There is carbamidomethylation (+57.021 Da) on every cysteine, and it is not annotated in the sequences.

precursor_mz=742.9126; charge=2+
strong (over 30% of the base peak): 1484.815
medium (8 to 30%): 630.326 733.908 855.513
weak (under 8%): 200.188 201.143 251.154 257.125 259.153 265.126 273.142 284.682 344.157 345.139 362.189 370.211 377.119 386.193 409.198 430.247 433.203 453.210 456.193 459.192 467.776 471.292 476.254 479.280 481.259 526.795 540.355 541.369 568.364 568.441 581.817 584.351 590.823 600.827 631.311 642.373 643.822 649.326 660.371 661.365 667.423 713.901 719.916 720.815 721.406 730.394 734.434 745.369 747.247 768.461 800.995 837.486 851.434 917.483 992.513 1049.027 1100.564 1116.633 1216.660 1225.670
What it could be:
#1 RGIQIVTSPYTIH - 99%
Mods: none | Monoisotopic mass: 1483.8147 Da | Mass error: -2.7 ppm | Intensity explained: 22% | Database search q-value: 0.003
Labelled peaks: 370.211 y3, 630.326 y5, 917.483 y8, 568.364 b5, 667.423 b6, 768.461 b7, 855.513 b8, 1216.660 b11, 837.486 b8-18, 467.776 b9-18(2+), 733.908 precursor-18(2+)

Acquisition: Experimental condition: extract: PBS wash with protease inhibitors. Digestion protease: trypsin. The instrument was timsTOF Pro.